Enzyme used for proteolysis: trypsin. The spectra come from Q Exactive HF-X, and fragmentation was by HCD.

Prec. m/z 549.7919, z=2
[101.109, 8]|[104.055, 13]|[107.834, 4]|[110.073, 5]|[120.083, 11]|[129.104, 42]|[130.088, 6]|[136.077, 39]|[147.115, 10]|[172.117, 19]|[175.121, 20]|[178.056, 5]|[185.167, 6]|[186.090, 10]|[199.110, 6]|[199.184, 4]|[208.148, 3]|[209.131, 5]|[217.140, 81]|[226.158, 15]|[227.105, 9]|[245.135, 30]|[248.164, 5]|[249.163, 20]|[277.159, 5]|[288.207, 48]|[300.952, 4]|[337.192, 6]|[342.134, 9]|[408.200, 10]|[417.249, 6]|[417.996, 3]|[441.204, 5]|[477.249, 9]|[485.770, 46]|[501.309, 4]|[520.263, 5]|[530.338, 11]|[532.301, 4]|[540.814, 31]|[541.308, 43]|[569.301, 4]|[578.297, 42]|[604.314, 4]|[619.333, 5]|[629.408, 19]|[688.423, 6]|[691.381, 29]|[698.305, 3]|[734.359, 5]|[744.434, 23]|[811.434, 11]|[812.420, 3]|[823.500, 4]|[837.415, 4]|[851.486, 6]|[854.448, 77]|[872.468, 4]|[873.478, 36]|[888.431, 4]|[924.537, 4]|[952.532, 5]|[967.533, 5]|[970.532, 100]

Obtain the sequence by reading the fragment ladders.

Precursor m/z 549.7919 at 2+ works out to 1097.569 Da neutral mass.

Starting from water plus a proton (19.018), the y series reads from the C-terminus:
y1 175.121: +156.103 = R
y(n) 477.249: +302.128 = a gap (residues unknown)
y(n) 578.297: +101.048 = T
y(n) 691.381: +113.084 = L/I
y(n) 854.448: +163.067 = Y
y(n) 967.533: +113.085 = L/I
Last y ion to whole peptide (MH+): 131.04 = M

Stepping through the b ions from the N-terminus, beginning from a proton (1.007):
b2 245.135: +244.128 = a gap consistent with F + P, or L/I + M
b3 408.200: +163.065 = Y

What the steps support is MLYLT[302.128]R; they leave the rest open. Each L may be isoleucine.

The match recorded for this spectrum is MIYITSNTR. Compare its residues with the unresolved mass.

SNT weighs 302.123, for the gap of 302.128.
Its calculated mass is 1097.554 Da, and the precursor gives 1097.569.

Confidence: 99%
Identified fragments: 175.121 is y1+, 477.249 is y4+, 578.297 is y5+, 691.381 is y6+, 854.448 is y7+, 967.533 is y8+, 245.135 is b2+, 408.200 is b3+, 337.192 is y6-H2O++, 837.415 is y7-NH3+, 217.140 is a2+, 104.055 is imm. M, 136.077 is imm. Y
Probably mixed in: KPEDVLEIR (2+, m/z 549.82): 226.158 is b2+, 288.207 is y2+, 417.249 is y3+, 530.338 is y4+, 569.301 is b5+, 629.408 is y5+, 744.434 is y6+, 811.434 is b7+, 873.478 is y7+, 970.532 is y8+